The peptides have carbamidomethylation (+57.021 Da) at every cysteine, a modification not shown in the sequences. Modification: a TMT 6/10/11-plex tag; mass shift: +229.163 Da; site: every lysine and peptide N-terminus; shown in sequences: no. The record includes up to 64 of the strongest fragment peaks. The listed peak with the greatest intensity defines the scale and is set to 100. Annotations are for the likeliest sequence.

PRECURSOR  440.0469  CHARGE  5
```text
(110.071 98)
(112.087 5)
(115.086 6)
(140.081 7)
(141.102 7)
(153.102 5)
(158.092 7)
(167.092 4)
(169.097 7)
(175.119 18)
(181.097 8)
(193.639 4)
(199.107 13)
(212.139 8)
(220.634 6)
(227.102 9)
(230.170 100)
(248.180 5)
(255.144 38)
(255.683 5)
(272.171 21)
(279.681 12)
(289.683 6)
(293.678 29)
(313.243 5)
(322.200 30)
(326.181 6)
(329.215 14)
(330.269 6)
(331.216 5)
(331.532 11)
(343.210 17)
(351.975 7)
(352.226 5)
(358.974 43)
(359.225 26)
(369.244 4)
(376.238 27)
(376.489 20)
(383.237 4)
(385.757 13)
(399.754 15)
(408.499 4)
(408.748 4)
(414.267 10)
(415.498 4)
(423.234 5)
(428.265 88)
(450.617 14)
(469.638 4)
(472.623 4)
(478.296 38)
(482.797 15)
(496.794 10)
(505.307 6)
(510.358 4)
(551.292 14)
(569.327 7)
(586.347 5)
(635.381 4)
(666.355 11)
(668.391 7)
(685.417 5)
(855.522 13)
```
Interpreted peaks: y1 +R = 175.119, y2 +P = 272.171, y3 +A = 343.210, y4^2+ +P = 220.634, y6 +PE = 666.355, b1^2+ +R = 193.639, b3 +AE = 586.347, b3^2+ = 293.678, b4 +V = 685.417, b5^2+ +L = 399.754, b6 +G = 855.522, b6^2+ = 428.265, b7^2+ +H = 496.794, b7^3+ = 331.532, b8^3+ +K = 450.617, y1-17 = 158.092, y2-17 = 255.144, y3-17 = 326.181, y4-17 = 423.234, y5-18 = 551.292, b3-17 = 569.327, b4-17 = 668.391, int. PA-28 = 141.102, int. PA = 169.097, int. PE-28 = 199.107, int. PE = 227.102, H immonium = 110.071, R-17 immonium = 112.087, whole tag = 230.170
Putative peptide: RAEVLGHKT[Phospho]PEPAPR
Confidence in the match: confident
Precursor error: -0.0 ppm
Cleavages seen: 12 of 14

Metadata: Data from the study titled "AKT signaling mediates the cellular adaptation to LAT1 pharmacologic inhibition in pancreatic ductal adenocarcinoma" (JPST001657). The specimen is from Homo sapiens. The proteins were cleaved with trypsin. Recorded on Q Exactive.